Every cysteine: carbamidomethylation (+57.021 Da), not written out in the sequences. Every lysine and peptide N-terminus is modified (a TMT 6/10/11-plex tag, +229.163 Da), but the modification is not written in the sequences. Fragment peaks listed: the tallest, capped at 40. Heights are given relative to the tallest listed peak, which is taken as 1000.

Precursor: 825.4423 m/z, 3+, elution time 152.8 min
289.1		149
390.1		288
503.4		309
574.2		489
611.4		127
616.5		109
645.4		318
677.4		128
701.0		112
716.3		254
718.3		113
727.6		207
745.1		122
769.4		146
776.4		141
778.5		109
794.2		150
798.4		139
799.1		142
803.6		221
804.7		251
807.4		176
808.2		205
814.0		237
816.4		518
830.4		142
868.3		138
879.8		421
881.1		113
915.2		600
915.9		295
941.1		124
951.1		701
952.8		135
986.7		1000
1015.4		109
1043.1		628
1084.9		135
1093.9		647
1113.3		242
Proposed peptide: ALAGQVVM[+15.9949]SGELEEVAAALTGGR
Confidence: 90%
Formula: C102[13C]4H181N28[15N]O36S; Calculated mass: 2473.3049 Da; Precursor error: +0.1 ppm; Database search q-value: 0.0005; Observed mass: 2473.305 Da; Stretches of unproven order: A1-V6, M8-E14, G21-R23
Explained peaks:
| m/z | ion |
|---|---|
| 289.1 | y3 |
| 390.1 | y4 |
| 503.4 | y5 |
| 574.2 | y6 |
| 645.4 | y7 |
| 716.3 | y8 |
| 769.4 | b6 |
| 798.4 | y9-17 |
| 830.4 | b14^2 |
| 868.3 | b7 |
| 879.8 | b15^2 |
| 915.2 | b16^2 |
| 951.1 | b17^2 |
| 986.7 | b18^2 |
| 1043.1 | b19^2 |
| 1093.9 | b20^2 |

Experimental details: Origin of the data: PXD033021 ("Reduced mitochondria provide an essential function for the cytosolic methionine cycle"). The sample was sourced from Paratrimastix pyriformis. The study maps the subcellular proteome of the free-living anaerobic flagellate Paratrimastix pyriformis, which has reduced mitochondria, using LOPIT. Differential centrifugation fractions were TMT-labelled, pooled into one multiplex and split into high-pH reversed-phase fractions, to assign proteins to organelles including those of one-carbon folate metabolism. Sample details: material: cells; tmt channels: differential centrifugation subcellular fractions (LOPIT). Proteolysis: trypsin. Which instrument and fragmentation? Orbitrap Fusion and CID. Expect fragment mass errors of up to 0.5 m/z.